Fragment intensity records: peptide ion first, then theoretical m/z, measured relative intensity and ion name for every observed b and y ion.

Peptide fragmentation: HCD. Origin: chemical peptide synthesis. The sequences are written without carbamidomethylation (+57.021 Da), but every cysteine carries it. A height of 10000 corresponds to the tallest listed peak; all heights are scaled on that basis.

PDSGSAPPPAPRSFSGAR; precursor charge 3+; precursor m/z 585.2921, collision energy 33
'175.119','500' (y1)
'213.087','2300' (b2)
'300.119','700' (b3)
'357.140','300' (b4)
'439.236','100' (y8++)
'444.173','200' (b5)
'515.210','300' (b6)
'523.281','500' (y10++)
'571.807','1500' (y11++)
'620.333','10000' (y12++)
'655.852','2600' (y13++)
'699.368','1801' (y14++)
'727.879','2500' (y15++)
'771.395','7500' (y16++)
'828.908','5298' (y17++)

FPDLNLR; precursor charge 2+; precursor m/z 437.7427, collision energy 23
'175.119','200' (y1)
'245.128','600' (b2)
'360.155','200' (b3)
'364.208','10000' (y6++)
'402.246','300' (y3)
'515.330','600' (y4)
'630.357','3101' (y5)
'727.410','2400' (y6)

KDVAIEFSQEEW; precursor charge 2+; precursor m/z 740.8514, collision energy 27
'205.097','10000' (y1)
'244.129','1200' (b2)
'334.140','1801' (y2)
'343.198','1801' (b3)
'414.235','2200' (b4)
'445.735','200' (b8++)
'463.182','1100' (y3)
'509.764','200' (b9++)
'527.319','10000' (b5)
'574.285','1200' (b10++)
'591.241','500' (y4)
'638.806','300' (b11++)
'656.361','3999' (b6)
'678.273','1300' (y5)
'803.430','3799' (b7)
'825.341','500' (y6)
'890.462','1600' (b8)
'954.384','1200' (y7)
'1018.520','2200' (b9)
'1147.563','3401' (b10)
'1276.606','3799' (b11)

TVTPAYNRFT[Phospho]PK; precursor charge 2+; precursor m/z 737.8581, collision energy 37
'147.113','3000' (y1)
'201.123','10000' (b2)
'244.166','6699' (y2)
'302.171','1300' (b3)
'572.248','2100' (y4)
'587.276','1300' (y9++)
'637.800','1000' (y10++)
'842.392','700' (y6)

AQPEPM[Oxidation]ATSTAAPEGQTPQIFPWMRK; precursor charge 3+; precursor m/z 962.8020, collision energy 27
'147.113','303' (y1)
'200.103','10000' (b2)
'297.156','606' (b3)
'303.214','606' (y2)
'426.198','1818' (b4)
'434.254','606' (y3)
'601.829','4546' (y9++)
'652.353','1212' (y10++)
'716.382','606' (y11++)
'717.386','6060' (y5)
'744.893','909' (y12++)
'857.940','2727' (y14++)
'864.455','3940' (y6)
'893.459','1515' (y15++)
'928.977','909' (y16++)
'977.539','1212' (y7)
'979.501','303' (y17++)
'1023.017','1212' (y18++)
'1073.541','1818' (y19++)
'1109.060','1212' (y20++)
'1172.525','606' (b12)
'1182.577','606' (y21++)
'1202.650','6968' (y9)
'1231.104','4849' (y22++)
'1303.698','1212' (y10)
'1344.151','3940' (y24++)
'1488.778','909' (y12)
'1714.873','2424' (y14)
'1785.911','303' (y15)

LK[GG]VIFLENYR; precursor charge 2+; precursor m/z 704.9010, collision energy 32
'175.119','600' (y1)
'338.182','300' (y2)
'356.229','1400' (b2)
'452.225','600' (y3)
'455.298','2200' (b3)
'568.382','500' (b4)
'581.268','1000' (y4)
'648.359','800' (y9++)
'694.352','1600' (y5)
'841.420','5298' (y6)
'954.504','7402' (y7)
'1053.573','10000' (y8)

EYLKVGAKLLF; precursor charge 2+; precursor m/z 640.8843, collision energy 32
'166.086','6802' (y1)
'279.170','5601' (y2)
'293.113','10000' (b2)
'406.197','1400' (b3)
'438.289','1400' (y8++)
'494.831','1100' (y9++)
'501.803','1600' (b9++)
'520.349','900' (y4)
'558.345','2600' (b10++)
'576.363','1000' (y10++)
'633.361','2100' (b5)
'648.408','2800' (y6)
'690.382','900' (b6)
'747.476','3999' (y7)
'761.419','1200' (b7)
'875.571','4199' (y8)
'889.514','2100' (b8)
'988.655','2500' (y9)
'1002.598','2500' (b9)

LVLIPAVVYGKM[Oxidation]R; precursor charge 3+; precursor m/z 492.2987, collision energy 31
'213.160','2600' (b2)
'326.244','800' (b3)
'434.739','500' (y7++)
'470.258','300' (y8++)
'507.271','600' (y4)
'518.784','10000' (y9++)
'575.326','800' (y10++)
'631.868','600' (y11++)
'670.334','900' (y5)
'769.403','700' (y6)
'868.471','300' (y7)
'939.508','200' (y8)
'1036.561','900' (y9)

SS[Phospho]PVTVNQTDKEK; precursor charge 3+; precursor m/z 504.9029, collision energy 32
'147.113','2900' (y1)
'202.629','700' (y3++)
'255.038','4600' (b2)
'276.155','1400' (y2)
'310.666','1200' (y5++)
'374.695','500' (y6++)
'404.250','3401' (y3)
'431.717','3201' (y7++)
'481.251','2100' (y8++)
'519.277','5098' (y4)
'531.775','9502' (y9++)
'581.309','7598' (y10++)
'620.325','10000' (y5)
'629.836','6001' (y11++)
'713.335','1200' (y12++)
'748.384','3301' (y6)
'862.427','7500' (y7)
'961.495','2200' (y8)
'1062.543','4299' (y9)
'1161.611','600' (y10)

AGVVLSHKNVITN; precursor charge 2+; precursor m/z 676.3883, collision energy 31
'129.066','100' (b2)
'133.061','2100' (y1)
'228.134','6401' (b3)
'234.108','10000' (y2)
'327.203','4700' (b4)
'347.193','1400' (y3)
'396.740','200' (b8++)
'413.233','200' (y7++)
'440.287','1300' (b5)
'453.761','1600' (b9++)
'456.749','500' (y8++)
'503.296','5801' (b10++)
'513.291','1200' (y9++)
'527.319','500' (b6)
'559.838','3999' (b11++)
'562.825','2200' (y10++)
'610.362','3101' (b12++)
'612.359','500' (y11++)
'640.870','300' (y12++)
'664.378','700' (b7)
'688.399','1100' (y6)
'792.473','2400' (b8)
'825.458','1700' (y7)
'906.516','600' (b9)
'912.490','3201' (y8)
'1005.584','2700' (b10)
'1025.574','1899' (y9)
'1118.668','3799' (b11)
'1124.642','500' (y10)
'1219.716','200' (b12)